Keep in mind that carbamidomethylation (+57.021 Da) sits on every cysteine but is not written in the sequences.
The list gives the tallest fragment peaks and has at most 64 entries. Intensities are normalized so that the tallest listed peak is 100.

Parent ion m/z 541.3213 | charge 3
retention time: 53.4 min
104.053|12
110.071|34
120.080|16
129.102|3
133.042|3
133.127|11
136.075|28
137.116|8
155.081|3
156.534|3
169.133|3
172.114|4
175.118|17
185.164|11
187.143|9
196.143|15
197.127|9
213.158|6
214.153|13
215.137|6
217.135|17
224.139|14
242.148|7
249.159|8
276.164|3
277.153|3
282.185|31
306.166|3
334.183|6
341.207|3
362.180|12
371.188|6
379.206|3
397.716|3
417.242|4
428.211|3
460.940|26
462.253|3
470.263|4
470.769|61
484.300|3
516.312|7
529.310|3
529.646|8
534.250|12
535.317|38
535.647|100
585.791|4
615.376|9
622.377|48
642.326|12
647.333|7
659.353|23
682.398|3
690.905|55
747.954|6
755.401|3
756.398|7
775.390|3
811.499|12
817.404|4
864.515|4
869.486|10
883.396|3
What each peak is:
| m/z | ion |
|---|---|
| 110.071 | Imm-H |
| 136.075 | Imm-Y |
| 169.133 | internal-PV-CO |
| 175.118 | y1 |
| 185.164 | internal-VL-CO |
| 197.127 | internal-PV |
| 213.158 | internal-VL |
| 214.153 | a2 |
| 224.139 | b2-H2O |
| 242.148 | b2 |
| 249.159 | internal-YL-CO |
| 277.153 | internal-YL |
| 362.180 | b3-NH3 |
| 379.206 | b3 |
| 397.716 | b6-NH3++ |
| 417.242 | y3 |
| 460.940 | y11+++ |
| 484.300 | y8++ |
| 516.312 | y4 |
| 535.317 | precursor-H2O+++ |
| 535.647 | precursor-NH3+++ |
| 615.376 | y5 |
| 622.377 | y10++ |
| 682.398 | y11-NH3++ |
| 690.905 | y11++ |
| 811.499 | y7 |
Best hit: QLHYLRPVVVLER
Confidence: near certain
Mods: none
Source protein: Zinc finger protein Rlf (RLF, Q13129)
Position in protein: 1878-1890
Taxon: Homo sapiens
Measured neutral mass: 1620.942 Da
Stretches of unproven order: Q1-L2, Y4-L5, P7-V8, L11-E12

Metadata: Sample: Homo sapiens. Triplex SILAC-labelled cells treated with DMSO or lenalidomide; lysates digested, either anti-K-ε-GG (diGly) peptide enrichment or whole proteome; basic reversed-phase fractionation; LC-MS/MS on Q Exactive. Conditions of this sample: extract: whole proteome; method: triplex SILAC (light/medium/heavy), basic reversed-phase fractionation, Q Exactive; silac mix: light lenalidomide 1 uM, medium lenalidomide 10 uM, heavy DMSO; fraction: 19. Protease used: trypsin. Fragmentation mode: HCD.